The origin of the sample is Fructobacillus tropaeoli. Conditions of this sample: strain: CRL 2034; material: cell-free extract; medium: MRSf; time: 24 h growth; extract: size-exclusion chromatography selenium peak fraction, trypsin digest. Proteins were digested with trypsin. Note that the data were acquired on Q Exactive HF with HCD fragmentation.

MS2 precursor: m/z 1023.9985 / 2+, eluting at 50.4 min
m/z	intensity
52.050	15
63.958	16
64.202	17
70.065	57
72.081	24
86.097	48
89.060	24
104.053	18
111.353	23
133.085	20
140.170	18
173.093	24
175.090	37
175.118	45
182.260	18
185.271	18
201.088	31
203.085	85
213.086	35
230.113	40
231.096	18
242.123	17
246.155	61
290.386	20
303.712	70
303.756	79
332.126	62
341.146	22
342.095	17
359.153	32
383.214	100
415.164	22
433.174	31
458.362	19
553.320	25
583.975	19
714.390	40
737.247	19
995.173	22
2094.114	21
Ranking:
1. MAETQEFNIISETGIHAR (0.90)
Molecular formula: C87H139N25O30S
Calculated mass: 2045.9840 Da
Backbone bonds with an ion: 7 of 17
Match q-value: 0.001
From protein: Phosphocarrier protein HPr (FTRO_0040660, A0A3F3H1B3)
Measured neutral mass: 2045.982 Da
Order not fixed by the main ion series: M1-A2, Q5-T13, G14-I15
Peaks accounted for:
imm L/I: 86.097
imm M: 104.053
internal AE-CO: 173.093
a2: 175.090
y1: 175.118
internal AE: 201.088
b2: 203.085
internal ET-H2O: 213.086
internal TQ: 230.113
internal ET: 231.096
y2: 246.155
b3: 332.126
internal ETQ-H2O: 341.146
internal ETQ: 359.153
y3: 383.214
b4-H2O: 415.164
b4: 433.174
y5: 553.320